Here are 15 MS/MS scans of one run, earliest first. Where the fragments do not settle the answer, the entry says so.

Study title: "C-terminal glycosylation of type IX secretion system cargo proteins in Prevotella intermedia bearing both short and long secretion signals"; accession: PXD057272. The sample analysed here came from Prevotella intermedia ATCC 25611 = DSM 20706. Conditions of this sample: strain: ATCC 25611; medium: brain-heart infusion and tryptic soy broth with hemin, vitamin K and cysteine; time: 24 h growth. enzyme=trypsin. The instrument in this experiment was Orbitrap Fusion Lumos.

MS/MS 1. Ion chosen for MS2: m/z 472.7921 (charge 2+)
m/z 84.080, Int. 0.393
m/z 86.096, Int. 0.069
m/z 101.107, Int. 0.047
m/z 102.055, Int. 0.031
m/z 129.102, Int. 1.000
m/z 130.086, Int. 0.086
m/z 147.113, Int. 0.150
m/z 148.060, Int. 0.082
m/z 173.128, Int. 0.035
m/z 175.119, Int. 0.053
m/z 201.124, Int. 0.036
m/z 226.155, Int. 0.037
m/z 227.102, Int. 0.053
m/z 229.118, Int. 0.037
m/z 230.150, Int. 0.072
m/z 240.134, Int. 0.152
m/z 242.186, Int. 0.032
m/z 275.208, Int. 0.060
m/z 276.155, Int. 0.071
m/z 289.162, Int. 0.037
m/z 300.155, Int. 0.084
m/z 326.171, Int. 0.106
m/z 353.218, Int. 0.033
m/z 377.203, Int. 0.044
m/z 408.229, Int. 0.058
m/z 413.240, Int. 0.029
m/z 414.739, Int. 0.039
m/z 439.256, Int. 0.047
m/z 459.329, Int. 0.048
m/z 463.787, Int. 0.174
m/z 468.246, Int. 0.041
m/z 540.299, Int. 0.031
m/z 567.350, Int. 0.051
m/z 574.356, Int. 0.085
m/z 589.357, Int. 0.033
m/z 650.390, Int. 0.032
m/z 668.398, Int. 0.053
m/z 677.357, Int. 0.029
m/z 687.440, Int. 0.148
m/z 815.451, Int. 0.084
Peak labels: y1 +K = 147.113, y2 +K = 275.208, y4 +AL = 459.329, y5 +D = 574.356, y6 +L = 687.440, y1-H2O = 129.102, y1-NH3 = 130.086, b2-H2O = 240.134, b3-H2O = 353.218, b4-H2O = 468.246, a1 = 102.055, a2 = 230.150, parent-H2O++ = 463.787, internal LDA = 300.155, internal LDAL = 413.240, imm(K-NH3) = 84.080, imm(L/I) = 86.096, imm(K) = 101.107
Plausible peptides:
#1 EKLDALKK [45%]
#2 EKIDAIKK [45%]
These differ only by I and L, which have the same mass.

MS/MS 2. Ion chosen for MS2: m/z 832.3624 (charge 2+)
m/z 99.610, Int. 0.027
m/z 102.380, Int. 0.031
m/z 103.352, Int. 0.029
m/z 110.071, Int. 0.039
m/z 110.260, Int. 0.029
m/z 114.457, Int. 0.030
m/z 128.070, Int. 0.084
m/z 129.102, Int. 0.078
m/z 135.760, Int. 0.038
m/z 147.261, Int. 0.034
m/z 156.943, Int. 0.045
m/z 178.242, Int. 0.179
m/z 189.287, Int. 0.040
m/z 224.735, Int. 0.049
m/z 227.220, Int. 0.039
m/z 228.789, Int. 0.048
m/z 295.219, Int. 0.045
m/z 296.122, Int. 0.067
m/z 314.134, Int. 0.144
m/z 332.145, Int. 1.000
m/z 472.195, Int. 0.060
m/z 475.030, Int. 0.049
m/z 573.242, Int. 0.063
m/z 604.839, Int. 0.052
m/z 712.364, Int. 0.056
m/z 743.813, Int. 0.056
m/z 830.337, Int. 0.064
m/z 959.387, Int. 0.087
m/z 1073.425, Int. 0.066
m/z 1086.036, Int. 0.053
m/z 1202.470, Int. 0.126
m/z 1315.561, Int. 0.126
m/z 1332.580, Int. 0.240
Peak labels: nothing assigned
Plausible peptides: unassigned

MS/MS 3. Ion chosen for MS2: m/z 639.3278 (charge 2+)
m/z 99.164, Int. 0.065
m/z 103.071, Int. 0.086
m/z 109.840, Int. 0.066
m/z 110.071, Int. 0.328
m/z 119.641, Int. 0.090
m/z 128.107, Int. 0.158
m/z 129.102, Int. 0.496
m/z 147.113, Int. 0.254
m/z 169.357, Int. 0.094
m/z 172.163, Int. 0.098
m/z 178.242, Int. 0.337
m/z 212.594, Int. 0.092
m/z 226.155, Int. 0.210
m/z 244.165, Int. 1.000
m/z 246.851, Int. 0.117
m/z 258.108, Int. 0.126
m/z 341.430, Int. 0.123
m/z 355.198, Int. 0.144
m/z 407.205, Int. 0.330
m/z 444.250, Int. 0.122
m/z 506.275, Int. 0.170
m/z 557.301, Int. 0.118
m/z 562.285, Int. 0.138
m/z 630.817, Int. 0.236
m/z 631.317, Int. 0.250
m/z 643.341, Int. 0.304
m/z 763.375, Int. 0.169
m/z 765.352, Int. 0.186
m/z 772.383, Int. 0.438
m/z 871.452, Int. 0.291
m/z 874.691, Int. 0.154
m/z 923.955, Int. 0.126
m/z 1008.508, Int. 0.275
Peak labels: nothing assigned
Plausible peptides: unknown

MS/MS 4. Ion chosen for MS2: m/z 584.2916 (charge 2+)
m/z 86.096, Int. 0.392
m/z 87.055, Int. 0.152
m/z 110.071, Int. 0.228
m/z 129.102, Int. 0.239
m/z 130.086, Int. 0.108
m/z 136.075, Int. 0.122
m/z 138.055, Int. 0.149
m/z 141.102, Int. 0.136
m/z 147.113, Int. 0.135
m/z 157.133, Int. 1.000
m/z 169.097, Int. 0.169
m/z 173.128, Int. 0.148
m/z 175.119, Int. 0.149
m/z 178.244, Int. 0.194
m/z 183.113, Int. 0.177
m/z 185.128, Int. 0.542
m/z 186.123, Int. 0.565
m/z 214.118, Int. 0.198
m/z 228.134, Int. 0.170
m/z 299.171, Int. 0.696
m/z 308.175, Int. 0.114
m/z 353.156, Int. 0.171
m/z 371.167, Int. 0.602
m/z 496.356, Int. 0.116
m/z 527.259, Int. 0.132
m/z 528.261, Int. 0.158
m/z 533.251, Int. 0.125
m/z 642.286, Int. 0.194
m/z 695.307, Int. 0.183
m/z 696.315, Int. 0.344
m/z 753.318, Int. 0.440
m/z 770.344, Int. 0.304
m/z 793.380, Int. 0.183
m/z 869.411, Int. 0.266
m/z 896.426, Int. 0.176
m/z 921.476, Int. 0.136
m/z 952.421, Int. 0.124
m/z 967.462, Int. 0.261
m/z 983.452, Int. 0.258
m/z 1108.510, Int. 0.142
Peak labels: nothing assigned
Plausible peptides: no confident match

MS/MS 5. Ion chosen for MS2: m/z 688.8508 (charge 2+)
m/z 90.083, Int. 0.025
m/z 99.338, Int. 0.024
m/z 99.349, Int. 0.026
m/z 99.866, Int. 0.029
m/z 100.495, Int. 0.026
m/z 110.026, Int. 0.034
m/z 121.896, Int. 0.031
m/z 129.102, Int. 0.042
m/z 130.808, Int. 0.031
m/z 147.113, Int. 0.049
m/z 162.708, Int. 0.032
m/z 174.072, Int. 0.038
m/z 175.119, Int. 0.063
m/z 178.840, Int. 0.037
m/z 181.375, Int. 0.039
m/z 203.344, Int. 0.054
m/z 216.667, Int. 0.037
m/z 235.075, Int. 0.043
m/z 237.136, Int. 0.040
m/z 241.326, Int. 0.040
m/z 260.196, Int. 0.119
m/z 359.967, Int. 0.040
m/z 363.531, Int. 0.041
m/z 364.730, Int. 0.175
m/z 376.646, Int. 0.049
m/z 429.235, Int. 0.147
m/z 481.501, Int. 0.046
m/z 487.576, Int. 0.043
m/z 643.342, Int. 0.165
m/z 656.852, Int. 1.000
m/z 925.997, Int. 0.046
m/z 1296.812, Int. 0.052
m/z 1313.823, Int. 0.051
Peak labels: nothing assigned
Plausible peptides: no confident match

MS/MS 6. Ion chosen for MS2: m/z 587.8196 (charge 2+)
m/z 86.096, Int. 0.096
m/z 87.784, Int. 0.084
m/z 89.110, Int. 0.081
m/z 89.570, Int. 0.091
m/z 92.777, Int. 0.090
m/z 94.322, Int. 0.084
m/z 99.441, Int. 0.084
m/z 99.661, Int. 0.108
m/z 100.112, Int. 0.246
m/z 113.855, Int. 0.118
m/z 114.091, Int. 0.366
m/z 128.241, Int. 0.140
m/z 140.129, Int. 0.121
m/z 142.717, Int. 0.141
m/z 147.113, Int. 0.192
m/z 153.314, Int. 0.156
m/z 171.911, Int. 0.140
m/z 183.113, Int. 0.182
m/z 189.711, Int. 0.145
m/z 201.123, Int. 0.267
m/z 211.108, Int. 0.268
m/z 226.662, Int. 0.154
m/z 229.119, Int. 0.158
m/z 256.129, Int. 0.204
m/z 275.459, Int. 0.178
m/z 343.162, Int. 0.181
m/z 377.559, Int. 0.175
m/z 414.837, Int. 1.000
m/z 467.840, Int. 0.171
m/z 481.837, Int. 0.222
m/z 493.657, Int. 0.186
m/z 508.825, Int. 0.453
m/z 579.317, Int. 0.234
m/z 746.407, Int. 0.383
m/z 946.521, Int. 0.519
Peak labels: nothing assigned
Plausible peptides: unassigned

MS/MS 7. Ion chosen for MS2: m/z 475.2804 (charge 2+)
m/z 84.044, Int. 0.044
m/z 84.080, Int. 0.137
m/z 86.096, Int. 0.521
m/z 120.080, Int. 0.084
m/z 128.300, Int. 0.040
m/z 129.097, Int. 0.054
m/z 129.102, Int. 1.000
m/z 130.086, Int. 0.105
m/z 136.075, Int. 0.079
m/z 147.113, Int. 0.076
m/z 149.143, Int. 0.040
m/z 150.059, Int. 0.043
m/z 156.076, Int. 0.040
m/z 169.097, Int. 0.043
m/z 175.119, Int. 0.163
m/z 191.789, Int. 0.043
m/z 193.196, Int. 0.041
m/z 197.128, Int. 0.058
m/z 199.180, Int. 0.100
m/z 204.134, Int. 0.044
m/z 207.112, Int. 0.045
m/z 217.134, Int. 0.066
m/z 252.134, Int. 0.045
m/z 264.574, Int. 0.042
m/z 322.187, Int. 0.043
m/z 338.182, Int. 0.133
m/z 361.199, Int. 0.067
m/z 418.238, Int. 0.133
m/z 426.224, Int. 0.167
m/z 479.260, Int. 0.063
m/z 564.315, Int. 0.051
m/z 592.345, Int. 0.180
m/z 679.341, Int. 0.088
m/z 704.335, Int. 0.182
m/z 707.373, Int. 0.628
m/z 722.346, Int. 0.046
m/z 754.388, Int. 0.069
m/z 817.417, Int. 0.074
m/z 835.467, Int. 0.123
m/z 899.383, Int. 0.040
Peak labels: nothing assigned
Plausible peptides: not identified

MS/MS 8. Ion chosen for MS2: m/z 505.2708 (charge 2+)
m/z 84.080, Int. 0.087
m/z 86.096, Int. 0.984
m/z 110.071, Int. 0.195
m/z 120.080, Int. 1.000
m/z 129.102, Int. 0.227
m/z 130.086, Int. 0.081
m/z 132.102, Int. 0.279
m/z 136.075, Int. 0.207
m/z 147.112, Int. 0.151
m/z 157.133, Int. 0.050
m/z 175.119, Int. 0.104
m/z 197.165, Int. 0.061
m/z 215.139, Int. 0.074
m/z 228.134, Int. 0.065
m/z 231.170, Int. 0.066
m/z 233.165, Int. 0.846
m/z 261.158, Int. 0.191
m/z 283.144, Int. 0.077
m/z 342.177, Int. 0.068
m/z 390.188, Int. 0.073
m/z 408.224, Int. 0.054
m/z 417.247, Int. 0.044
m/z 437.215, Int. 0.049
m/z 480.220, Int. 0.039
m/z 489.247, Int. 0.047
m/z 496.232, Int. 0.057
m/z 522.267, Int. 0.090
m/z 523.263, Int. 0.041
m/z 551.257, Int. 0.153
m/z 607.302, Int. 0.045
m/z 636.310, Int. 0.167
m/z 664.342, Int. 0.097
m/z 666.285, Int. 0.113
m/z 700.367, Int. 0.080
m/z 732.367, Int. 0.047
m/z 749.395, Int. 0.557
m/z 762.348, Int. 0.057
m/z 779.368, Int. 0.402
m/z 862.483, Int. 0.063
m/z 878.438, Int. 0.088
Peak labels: y1 +K = 147.112, y4 +DM(+15.99)I = 522.267, y5 +N = 636.310, y6 +I = 749.395, y7 +I = 862.483, b2 +FI = 261.158, y1-NH3 = 130.086, y6-NH3 = 732.367, a2 = 233.165, imm(L/I) = 86.096, imm(F) = 120.080
Plausible peptides:
#1 FIINDM(+15.99)IK [80%]

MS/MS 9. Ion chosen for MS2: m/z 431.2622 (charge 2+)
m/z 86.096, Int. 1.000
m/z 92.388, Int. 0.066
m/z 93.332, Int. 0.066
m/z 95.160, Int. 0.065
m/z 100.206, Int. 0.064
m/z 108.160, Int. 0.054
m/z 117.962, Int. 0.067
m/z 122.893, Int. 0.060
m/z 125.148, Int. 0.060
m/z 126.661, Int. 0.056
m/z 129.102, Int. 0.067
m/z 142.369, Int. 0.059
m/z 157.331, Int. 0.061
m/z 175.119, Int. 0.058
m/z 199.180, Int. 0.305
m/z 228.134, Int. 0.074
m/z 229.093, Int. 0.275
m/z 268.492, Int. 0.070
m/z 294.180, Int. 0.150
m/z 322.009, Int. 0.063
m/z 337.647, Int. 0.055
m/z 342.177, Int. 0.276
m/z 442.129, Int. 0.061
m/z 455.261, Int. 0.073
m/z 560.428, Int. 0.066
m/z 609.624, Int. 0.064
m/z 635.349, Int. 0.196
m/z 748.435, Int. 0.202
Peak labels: y2 +FK = 294.180, y5 +NNI = 635.349, y6 +L = 748.435, b4 = 455.261, y1-H2O = 129.102, a2 = 199.180, internal LN = 228.134, internal NN = 229.093, internal LNN = 342.177, imm(L/I) = 86.096
Plausible peptides:
#1 ILNNIFK [80%]

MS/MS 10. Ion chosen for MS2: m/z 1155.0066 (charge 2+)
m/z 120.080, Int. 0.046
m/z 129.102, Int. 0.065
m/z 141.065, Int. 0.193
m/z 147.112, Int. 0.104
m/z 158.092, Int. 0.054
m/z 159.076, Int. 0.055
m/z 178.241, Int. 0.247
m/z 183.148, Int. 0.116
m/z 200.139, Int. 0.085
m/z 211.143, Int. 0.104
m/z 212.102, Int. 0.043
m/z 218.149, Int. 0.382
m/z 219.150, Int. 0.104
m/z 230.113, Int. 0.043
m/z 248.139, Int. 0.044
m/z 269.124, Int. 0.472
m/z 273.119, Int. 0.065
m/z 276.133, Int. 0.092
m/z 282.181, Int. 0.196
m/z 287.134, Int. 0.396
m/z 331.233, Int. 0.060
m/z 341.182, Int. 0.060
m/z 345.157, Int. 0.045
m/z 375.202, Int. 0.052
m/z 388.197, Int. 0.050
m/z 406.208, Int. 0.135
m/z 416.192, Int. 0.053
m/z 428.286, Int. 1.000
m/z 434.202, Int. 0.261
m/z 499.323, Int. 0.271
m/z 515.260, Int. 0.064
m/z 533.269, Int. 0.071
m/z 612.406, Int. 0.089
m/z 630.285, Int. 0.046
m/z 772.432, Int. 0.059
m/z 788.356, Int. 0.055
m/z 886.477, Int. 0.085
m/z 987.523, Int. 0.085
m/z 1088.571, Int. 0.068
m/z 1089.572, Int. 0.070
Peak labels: nothing assigned
Plausible peptides: unidentified

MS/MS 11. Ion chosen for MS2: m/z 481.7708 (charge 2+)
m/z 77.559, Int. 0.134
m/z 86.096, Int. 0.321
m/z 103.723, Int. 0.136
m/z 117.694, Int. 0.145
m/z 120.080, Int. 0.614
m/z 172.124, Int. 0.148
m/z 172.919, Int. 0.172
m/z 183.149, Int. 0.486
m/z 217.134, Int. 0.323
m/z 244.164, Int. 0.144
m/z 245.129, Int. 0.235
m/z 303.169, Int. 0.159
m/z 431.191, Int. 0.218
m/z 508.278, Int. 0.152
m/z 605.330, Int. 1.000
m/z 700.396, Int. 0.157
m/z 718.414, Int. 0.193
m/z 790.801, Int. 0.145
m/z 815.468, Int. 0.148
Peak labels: nothing assigned
Plausible peptides: not identified

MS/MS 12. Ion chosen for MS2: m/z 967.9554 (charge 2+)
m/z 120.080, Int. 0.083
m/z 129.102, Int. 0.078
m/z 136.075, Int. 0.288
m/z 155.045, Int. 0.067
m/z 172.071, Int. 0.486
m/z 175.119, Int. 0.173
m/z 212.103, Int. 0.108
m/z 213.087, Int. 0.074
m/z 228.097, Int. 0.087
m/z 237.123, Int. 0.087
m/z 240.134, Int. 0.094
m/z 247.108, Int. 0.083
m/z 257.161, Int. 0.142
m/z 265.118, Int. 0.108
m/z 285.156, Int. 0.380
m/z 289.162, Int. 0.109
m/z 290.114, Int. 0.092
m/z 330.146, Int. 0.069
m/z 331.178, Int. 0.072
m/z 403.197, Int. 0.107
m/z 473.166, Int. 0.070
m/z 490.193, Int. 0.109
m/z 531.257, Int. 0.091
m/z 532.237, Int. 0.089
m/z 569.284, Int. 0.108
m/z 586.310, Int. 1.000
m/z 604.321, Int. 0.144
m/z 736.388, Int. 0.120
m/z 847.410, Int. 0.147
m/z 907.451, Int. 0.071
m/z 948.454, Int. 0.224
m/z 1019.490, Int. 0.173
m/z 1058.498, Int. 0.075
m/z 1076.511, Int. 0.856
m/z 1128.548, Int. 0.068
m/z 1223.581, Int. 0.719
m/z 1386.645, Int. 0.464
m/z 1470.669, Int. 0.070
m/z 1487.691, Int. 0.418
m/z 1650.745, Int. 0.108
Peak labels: nothing assigned
Plausible peptides: unassigned

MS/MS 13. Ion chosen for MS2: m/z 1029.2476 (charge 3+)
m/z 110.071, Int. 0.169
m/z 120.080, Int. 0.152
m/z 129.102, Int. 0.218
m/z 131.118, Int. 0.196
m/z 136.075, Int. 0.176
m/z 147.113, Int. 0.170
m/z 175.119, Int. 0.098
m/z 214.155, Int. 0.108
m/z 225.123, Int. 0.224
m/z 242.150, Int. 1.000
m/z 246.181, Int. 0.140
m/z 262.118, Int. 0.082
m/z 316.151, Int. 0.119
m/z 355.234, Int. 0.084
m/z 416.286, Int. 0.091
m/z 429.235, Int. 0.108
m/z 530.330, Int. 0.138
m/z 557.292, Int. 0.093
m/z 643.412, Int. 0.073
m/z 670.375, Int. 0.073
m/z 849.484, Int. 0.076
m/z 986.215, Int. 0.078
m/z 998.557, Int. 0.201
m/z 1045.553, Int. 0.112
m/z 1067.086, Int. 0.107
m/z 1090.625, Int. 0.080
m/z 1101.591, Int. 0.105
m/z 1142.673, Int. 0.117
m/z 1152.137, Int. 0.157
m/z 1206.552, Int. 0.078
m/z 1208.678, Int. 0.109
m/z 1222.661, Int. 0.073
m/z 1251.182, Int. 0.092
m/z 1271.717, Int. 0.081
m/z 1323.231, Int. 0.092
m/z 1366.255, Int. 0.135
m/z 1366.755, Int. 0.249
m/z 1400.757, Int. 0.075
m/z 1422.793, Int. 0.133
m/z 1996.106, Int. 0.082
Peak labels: nothing assigned
Plausible peptides: unidentified

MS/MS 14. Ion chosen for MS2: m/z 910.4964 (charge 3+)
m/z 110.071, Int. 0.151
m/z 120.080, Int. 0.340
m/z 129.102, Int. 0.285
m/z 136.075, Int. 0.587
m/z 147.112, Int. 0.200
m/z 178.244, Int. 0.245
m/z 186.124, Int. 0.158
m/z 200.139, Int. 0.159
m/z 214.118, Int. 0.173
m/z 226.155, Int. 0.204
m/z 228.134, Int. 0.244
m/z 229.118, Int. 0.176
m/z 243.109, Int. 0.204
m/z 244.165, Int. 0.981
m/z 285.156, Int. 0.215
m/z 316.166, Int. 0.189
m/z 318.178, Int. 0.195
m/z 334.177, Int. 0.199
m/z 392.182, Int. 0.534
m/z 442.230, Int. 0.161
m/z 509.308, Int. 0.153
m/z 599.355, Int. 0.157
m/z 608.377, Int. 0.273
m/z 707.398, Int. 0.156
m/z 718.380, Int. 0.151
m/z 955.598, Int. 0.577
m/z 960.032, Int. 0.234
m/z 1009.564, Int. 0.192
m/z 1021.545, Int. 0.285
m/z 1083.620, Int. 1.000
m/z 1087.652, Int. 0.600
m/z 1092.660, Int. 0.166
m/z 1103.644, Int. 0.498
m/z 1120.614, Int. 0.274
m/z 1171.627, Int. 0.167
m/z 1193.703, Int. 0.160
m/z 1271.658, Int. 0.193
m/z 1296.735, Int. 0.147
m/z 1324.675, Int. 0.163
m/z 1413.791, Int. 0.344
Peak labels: nothing assigned
Plausible peptides: no peptide assigned

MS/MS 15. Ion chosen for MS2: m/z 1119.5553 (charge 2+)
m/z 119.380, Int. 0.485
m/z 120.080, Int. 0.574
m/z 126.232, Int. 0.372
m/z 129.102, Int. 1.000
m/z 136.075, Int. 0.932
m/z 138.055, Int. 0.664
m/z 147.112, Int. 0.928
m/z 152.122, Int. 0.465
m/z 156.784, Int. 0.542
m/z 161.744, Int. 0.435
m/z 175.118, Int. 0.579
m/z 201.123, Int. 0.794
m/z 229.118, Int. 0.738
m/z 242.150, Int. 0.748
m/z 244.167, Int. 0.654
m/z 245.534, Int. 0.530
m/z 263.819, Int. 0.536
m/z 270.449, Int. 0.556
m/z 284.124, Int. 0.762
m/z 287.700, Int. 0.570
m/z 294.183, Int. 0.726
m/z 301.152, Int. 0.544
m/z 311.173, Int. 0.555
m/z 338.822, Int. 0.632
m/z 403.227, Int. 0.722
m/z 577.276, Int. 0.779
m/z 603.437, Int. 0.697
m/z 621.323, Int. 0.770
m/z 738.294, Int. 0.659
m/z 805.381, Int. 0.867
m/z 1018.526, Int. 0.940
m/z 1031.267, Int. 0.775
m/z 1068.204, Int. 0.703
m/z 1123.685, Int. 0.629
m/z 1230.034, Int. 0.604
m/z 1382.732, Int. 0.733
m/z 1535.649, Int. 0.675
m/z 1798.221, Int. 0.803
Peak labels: nothing assigned
Plausible peptides: no peptide assigned